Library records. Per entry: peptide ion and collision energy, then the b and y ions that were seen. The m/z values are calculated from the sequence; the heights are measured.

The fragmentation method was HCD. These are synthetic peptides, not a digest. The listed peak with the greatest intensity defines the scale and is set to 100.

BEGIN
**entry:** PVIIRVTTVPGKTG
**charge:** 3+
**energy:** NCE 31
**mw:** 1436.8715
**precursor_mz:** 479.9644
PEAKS
mz:459.26 ab:100 [y5+] / mz:621.38 ab:91 [y12++] / mz:197.13 ab:64 [b2+] / mz:177.09 ab:42 [y2+]
mz:670.92 ab:39 [y13++] / mz:979.63 ab:30 [b9+] / mz:880.56 ab:20 [b8+] / mz:440.78 ab:19 [b8++]
mz:564.84 ab:18 [y11++] / mz:230.13 ab:18 [y5++] / mz:305.18 ab:13 [y3+] / mz:310.21 ab:9 [b3+]
mz:390.26 ab:7 [b7++] / mz:490.32 ab:7 [b9++] / mz:362.20 ab:7 [y4+] / mz:290.20 ab:6 [b5++]
mz:558.32 ab:5 [y6+] / mz:567.36 ab:4 [b11++] / mz:1133.70 ab:4 [b11+] / mz:508.30 ab:3 [y10++]
mz:779.51 ab:3 [b7+] / mz:339.74 ab:2 [b6++] / mz:579.40 ab:2 [b5+] / mz:659.37 ab:2 [y7+]
mz:760.42 ab:2 [y8+] / mz:678.47 ab:1 [b6+]
END

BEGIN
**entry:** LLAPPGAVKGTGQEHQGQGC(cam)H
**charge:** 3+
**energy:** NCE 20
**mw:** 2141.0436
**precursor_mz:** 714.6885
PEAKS
mz:922.93 ab:100 [y18++] / mz:958.45 ab:64 [y19++] / mz:227.18 ab:63 [b2+] / mz:298.21 ab:39 [b3+]
mz:874.40 ab:35 [y17++] / mz:156.08 ab:7 [y1+] / mz:993.99 ab:6 [b20++] / mz:825.87 ab:4 [y16++]
mz:395.27 ab:4 [b4+] / mz:712.31 ab:3 [y13++] / mz:761.84 ab:3 [y14++] / mz:1014.99 ab:3 [y20++]
mz:728.90 ab:3 [b15++] / mz:558.21 ab:3 [y5+] / mz:412.17 ab:3 [y7++] / mz:648.26 ab:3 [y12++]
mz:792.93 ab:2 [b16++] / mz:373.13 ab:2 [y3+] / mz:686.27 ab:2 [y6+] / mz:823.33 ab:2 [y7+]
mz:821.44 ab:1 [b17++] / mz:316.11 ab:1 [y2+]
END

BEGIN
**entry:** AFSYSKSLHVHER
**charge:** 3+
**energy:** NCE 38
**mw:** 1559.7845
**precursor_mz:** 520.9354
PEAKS
mz:441.22 ab:100 [y3+] / mz:877.46 ab:97 [y7+] / mz:677.35 ab:94 [y5+] / mz:540.29 ab:89 [y4+]
mz:546.80 ab:77 [y9++] / mz:175.12 ab:62 [y1+] / mz:219.11 ab:56 [b2+] / mz:671.85 ab:48 [y11++]
mz:790.43 ab:43 [y6+] / mz:503.28 ab:36 [y8++] / mz:339.18 ab:30 [y5++] / mz:439.24 ab:30 [y7++]
mz:304.16 ab:29 [y2+] / mz:1092.59 ab:27 [y9+] / mz:628.33 ab:26 [y10++] / mz:1005.56 ab:16 [y8+]
mz:306.14 ab:13 [b3+] / mz:395.72 ab:8 [y6++] / mz:221.11 ab:7 [y3++] / mz:270.65 ab:6 [y4++]
mz:629.32 ab:4 [b11++] / mz:745.38 ab:4 [y12++] / mz:884.45 ab:2 [b8+] / mz:771.37 ab:2 [b7+]
mz:511.26 ab:1 [b9++] / mz:1255.65 ab:1 [y10+] / mz:1021.51 ab:1 [b9+] / mz:1342.69 ab:1 [y11+]
END

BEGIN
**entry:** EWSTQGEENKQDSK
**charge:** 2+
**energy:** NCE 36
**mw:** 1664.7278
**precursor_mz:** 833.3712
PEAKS
mz:1034.47 ab:100 [y9+] / mz:234.14 ab:78 [y2+] / mz:719.37 ab:36 [y6+] / mz:316.13 ab:34 [b2+]
mz:477.23 ab:33 [y4+] / mz:848.41 ab:31 [y7+] / mz:349.17 ab:30 [y3+] / mz:1350.61 ab:26 [y12+]
mz:605.33 ab:26 [y5+] / mz:1263.58 ab:23 [y11+] / mz:675.81 ab:19 [y12++] / mz:147.11 ab:18 [y1+]
mz:977.45 ab:16 [y8+] / mz:1162.53 ab:12 [y10+] / mz:632.29 ab:7 [y11++]
END

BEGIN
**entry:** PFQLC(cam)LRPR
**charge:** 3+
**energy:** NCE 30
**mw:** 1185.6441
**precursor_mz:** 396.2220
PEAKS
mz:545.30 ab:100 [y8++] / mz:471.77 ab:43 [y7++] / mz:407.74 ab:12 [y6++] / mz:272.17 ab:7 [y2+]
mz:245.13 ab:3 [b2+] / mz:175.12 ab:3 [y1+] / mz:814.47 ab:3 [y6+] / mz:701.39 ab:3 [y5+]
mz:351.20 ab:2 [y5++] / mz:373.19 ab:2 [b3+] / mz:541.36 ab:1 [y4+] / mz:271.18 ab:1 [y4++]
mz:428.27 ab:1 [y3+] / mz:915.49 ab:1 [b7+] / mz:486.27 ab:1 [b4+]
END

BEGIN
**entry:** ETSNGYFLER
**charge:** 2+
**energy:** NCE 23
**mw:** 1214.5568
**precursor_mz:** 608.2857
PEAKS
mz:564.31 ab:100 [y4+] / mz:784.40 ab:50 [y6+] / mz:417.25 ab:49 [y3+] / mz:985.47 ab:44 [y8+]
mz:304.16 ab:31 [y2+] / mz:727.38 ab:26 [y5+] / mz:175.12 ab:19 [y1+] / mz:898.44 ab:17 [y7+]
mz:231.10 ab:17 [b2+] / mz:493.24 ab:10 [y8++] / mz:543.76 ab:7 [y9++] / mz:449.72 ab:6 [y7++]
mz:652.26 ab:2 [b6+] / mz:489.19 ab:2 [b5+] / mz:318.13 ab:2 [b3+] / mz:1086.52 ab:1 [y9+]
mz:799.33 ab:1 [b7+] / mz:912.41 ab:1 [b8+]
END